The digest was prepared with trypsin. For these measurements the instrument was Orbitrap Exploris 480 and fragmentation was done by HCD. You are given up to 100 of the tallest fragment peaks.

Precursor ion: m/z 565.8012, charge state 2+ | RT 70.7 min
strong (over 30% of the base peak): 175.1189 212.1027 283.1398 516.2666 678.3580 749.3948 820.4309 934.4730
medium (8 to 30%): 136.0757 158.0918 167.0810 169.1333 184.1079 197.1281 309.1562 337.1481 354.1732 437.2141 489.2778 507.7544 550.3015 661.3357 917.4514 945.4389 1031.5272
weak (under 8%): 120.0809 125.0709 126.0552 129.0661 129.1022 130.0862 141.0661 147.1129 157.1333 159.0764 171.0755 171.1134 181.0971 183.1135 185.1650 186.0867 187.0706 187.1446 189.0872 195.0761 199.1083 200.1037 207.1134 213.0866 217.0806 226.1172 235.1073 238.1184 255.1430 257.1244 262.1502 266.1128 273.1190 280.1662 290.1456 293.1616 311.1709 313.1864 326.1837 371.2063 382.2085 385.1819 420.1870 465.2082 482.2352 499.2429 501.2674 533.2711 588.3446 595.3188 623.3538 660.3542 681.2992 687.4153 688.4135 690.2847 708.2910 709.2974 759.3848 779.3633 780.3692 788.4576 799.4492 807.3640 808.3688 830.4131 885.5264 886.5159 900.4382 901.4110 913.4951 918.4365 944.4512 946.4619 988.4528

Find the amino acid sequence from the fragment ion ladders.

The neutral mass of the precursor (m/z 565.8012, 2+) is 1129.588 Da.

Starting from water plus a proton (19.018), the y series reads from the C-terminus:
y1 175.1189: +156.1011 = R
y2 290.1456: +115.0267 = D
y3 437.2141: +147.0685 = F
y4 550.3015: +113.0874 = L/I
y5 678.3580: +128.0565 = Q
y6 749.3948: +71.0368 = A
y7 820.4309: +71.0361 = A
y8 934.4730: +114.0421 = N
y9 1031.5272: +97.0542 = P
What is left from the last y ion to MH+: 99.07 = V

b ladder from the N-terminus, baseline proton = 1.007:
b2 197.1281: +196.1208 = a gap, perhaps P + V
b3 311.1709: +114.0428 = N
b4 382.2085: +71.0376 = A

With a calculated mass of 1129.588 Da, VPNAAQIFDR is the matched peptide. These steps cannot tell L from I.

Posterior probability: 99%
Assigned peaks:
y1 175.1189
y2 290.1456
y3 437.2141
y4 550.3015
y5 678.3580
y6 749.3948
y7 820.4309
y8 934.4730
y9 1031.5272
y9^2 516.2666
b2 197.1281
b3 311.1709
b4 382.2085
y1-NH3 158.0918
y2-NH3 273.1190
y3-NH3 420.1870
y4-NH3 533.2711
y5-NH3 661.3357
y8-NH3 917.4514
y9-NH3^2 507.7544
b3-H2O 293.1616
a2 169.1333
int. PN-CO 184.1079
int. NA 186.0867
int. AQ 200.1037
int. PN 212.1027
int. NAA 257.1244
int. PNA 283.1398
int. AQI 313.1864
int. NAAQ 385.1819
int. PNAAQ 482.2352
int. PNAAQI 595.3188
Imm-F 120.0809